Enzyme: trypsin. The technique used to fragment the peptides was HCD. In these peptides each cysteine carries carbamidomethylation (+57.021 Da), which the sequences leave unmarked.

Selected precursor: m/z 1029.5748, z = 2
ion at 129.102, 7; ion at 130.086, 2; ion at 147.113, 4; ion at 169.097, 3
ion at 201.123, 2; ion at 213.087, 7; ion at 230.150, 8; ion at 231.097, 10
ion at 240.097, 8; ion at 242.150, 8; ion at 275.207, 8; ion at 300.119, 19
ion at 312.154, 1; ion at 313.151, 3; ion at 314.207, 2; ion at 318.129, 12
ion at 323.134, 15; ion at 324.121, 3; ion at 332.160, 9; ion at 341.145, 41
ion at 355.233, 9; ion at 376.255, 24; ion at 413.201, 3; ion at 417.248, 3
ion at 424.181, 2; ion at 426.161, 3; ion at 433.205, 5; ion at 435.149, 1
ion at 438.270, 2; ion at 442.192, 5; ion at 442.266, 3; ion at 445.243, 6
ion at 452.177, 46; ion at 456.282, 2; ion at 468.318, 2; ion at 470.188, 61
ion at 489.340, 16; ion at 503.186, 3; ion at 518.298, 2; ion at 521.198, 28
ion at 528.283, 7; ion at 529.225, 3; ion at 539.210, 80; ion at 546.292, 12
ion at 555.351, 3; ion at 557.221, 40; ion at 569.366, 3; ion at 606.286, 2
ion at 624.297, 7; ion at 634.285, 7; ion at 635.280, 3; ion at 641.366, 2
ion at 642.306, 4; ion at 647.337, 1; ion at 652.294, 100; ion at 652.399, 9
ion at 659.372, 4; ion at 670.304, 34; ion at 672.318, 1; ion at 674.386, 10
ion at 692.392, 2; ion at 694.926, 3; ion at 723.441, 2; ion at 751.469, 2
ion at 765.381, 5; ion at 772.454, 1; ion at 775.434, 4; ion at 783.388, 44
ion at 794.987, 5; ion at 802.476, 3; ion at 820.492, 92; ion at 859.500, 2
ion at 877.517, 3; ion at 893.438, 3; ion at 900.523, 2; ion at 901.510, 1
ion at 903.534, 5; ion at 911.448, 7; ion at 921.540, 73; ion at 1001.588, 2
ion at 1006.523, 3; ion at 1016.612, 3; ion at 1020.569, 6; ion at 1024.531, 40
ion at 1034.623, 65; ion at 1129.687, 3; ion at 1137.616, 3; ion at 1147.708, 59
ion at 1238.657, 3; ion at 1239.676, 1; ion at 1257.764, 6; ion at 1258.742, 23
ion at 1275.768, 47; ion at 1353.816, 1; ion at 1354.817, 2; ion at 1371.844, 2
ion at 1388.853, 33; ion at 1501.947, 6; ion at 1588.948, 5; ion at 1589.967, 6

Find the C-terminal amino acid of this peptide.
The residue is lysine (K).

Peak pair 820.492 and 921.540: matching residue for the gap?
The gap comes to 101.048. The residue that fits is threonine (T), residue mass 101.048.

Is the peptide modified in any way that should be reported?
Affirmative: cyclisation to pyroglutamate on the N-terminus.

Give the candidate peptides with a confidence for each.
[Gln->pyro-Glu]-QQTESLLQLLTPAYITKK, 99%

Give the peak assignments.
b_6-H2O+ = 652.294; y_7+ = 820.492; b_5-H2O+ = 539.210; y_8+ = 921.540; y_9+ = 1034.623; b_4+ = 470.188; y_10+ = 1147.708; y_11+ = 1275.768; b_4-H2O+ = 452.177; b_7+ = 783.388; b_3+ = 341.145; b_5+ = 557.221; b_9+ = 1024.531; b_6+ = 670.304; y_12+ = 1388.853; y_3+ = 376.255; y_11-NH3+ = 1258.742; internal TES-H2O = 300.119; y_4+ = 489.340; b_3-H2O+ = 323.134; internal PAYIT = 546.292; internal TES = 318.129; internal TE = 231.097; internal PAYITK = 674.386; internal PAY = 332.160; y_5+ = 652.399; internal LLQ = 355.233; y_2+ = 275.207; internal LQ = 242.150; internal TK = 230.150; b_2+ = 240.097; y_1-H2O+ = 129.102; b_8+ = 911.448; internal TE-H2O = 213.087; parent-H2O++ = 1020.569; internal PAYI = 445.243; y_13+ = 1501.947; y_11-H2O+ = 1257.764; y_8-H2O+ = 903.534; internal TPAY = 433.205; a_4+ = 442.192; b_7-H2O+ = 765.381; y_14++ = 794.987; y_1+ = 147.113; a_6+ = 642.306; y_10-H2O+ = 1129.687; b_3-NH3+ = 324.121; b_9-H2O+ = 1006.523; y_9-H2O+ = 1016.612; a_3+ = 313.151; internal SLLQ = 442.266; y_12++ = 694.926; b_11+ = 1238.657; b_10+ = 1137.616; y_7-H2O+ = 802.476; a_5+ = 529.225; b_8-H2O+ = 893.438; internal PA = 169.097; internal SL = 201.123; y_6+ = 723.441; y_13++ = 751.469; internal LLQL = 468.318; internal QLLT = 456.282; y_1-NH3+ = 130.086; internal SLL = 314.207; y_15++ = 859.500; y_16-NH3++ = 901.510

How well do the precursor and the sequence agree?
The theoretical value, m/z 1029.5777, yields a relative error of -2.8 ppm.

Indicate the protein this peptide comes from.
Sentrin-specific protease 8 (SENP8, Q96LD8), residues 181 to 198.